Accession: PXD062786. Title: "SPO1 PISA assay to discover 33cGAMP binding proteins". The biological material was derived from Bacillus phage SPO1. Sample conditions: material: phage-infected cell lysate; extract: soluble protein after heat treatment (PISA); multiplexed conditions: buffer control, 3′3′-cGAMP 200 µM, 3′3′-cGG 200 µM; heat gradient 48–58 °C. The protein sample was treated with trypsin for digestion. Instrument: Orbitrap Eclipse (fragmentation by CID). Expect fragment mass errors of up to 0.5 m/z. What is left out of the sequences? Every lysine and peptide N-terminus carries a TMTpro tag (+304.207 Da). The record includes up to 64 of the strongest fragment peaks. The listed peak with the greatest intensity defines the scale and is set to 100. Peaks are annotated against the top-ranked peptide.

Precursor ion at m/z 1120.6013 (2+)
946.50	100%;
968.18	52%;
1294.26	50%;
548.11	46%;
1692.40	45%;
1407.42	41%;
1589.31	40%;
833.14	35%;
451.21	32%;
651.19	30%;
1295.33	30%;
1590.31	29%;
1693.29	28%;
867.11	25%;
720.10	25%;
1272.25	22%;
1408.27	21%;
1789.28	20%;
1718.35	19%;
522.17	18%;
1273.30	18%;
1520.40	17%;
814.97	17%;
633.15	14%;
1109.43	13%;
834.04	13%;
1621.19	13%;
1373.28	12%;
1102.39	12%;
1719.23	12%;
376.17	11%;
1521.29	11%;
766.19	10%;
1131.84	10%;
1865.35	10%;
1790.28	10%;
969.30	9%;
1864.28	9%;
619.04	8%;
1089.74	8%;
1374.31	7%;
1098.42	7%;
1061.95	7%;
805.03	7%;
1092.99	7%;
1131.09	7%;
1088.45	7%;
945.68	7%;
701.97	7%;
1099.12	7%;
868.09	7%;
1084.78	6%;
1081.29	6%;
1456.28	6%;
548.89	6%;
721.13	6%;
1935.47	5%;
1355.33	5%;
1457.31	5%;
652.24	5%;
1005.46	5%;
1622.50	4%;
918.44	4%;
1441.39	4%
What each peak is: b1 at 376.17, y1 at 451.21, y2 at 522.17, b3 at 548.11, b4 at 619.04, y3-18 at 633.15, y3 at 651.19, y3+i at 652.24, b5-18 at 701.97, b5 at 720.10, b5+i at 721.13, y4 at 766.19, a6 at 805.03, b6 at 833.14, b6+i at 834.04, y5 at 867.11, y5+i at 868.09, b7 at 946.50, y6 at 968.18, y6+i at 969.30, a8 at 1081.29, b8 at 1109.43, b9 at 1272.25, b9+i at 1273.30, y8 at 1294.26, y8+i at 1295.33, b10-18 at 1355.33, b10 at 1373.28, b10+i at 1374.31, y9 at 1407.42, y9+i at 1408.27, b11-18 at 1456.28, b11-18+i at 1457.31, y10 at 1520.40, y10+i at 1521.29, b12 at 1589.31, b12+i at 1590.31, b13 at 1718.35, b13+i at 1719.23
Shortlist:
1) AGDATLLYYTTDEAK, firm, 99%
Modified residues: only the fixed ones
Elemental formula: C88[13C]14H160N18[15N]4O33
Mass error: +0.5 ppm
Share of listed intensity explained: 76%
Measured neutral mass: 2239.188 Da
Order taken from the database: G2-D3